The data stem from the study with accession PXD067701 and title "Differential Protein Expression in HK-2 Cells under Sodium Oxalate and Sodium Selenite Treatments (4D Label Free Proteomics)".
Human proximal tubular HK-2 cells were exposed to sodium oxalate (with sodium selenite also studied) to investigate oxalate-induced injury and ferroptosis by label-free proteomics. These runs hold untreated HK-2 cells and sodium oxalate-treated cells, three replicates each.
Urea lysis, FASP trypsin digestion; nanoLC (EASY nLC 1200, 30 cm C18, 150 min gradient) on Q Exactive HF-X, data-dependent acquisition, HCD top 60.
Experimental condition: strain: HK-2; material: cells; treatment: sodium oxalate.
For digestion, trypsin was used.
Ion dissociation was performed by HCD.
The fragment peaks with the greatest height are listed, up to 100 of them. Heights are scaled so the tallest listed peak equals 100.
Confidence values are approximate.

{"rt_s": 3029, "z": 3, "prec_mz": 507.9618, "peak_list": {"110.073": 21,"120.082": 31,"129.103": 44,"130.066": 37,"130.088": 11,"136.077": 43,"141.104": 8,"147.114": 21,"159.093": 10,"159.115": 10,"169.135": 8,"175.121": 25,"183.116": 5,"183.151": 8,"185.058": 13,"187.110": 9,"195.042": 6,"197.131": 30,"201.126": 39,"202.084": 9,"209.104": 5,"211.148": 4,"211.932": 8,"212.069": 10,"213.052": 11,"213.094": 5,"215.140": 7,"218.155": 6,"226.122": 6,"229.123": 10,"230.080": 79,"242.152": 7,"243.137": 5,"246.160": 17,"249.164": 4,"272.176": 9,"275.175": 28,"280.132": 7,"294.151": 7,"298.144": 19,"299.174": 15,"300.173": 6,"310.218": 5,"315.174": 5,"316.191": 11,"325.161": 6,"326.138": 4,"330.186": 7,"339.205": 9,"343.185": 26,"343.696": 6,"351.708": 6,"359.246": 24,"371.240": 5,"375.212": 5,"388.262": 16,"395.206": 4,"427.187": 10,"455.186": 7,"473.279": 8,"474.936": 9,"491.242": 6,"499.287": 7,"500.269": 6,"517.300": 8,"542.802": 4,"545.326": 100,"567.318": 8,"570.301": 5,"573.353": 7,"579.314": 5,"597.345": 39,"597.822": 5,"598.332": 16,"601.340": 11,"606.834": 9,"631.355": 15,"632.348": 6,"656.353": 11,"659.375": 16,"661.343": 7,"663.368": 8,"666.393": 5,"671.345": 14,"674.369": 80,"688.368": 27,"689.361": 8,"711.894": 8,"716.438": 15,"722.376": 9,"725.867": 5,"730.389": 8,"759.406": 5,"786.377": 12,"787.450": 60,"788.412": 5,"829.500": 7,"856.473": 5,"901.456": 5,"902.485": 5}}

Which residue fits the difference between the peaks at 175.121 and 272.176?
Subtraction gives 97.055, which matches the residue mass of proline (P) (97.053).

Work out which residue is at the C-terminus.
Arginine (R).

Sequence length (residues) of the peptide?
It contains 13 residues.

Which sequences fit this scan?
VPLQIDMKPEVPR (0.99)

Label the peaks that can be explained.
{"a(2)": 169.135, "y(1)": 175.121, "b(2)": 197.131, "y(2)": 272.176, "y(5)++": 299.174, "b(3)": 310.218, "y(3)": 371.240, "y(12)+++": 474.936, "y(9)++": 542.802, "b(10)-H2O++": 567.318, "y(5)": 597.345, "y(10)-H2O++": 597.822, "y(10)++": 606.834, "y(11)++": 663.368, "b(6)": 666.393, "b(12)++": 674.369, "y(12)++": 711.894, "y(7)": 856.473}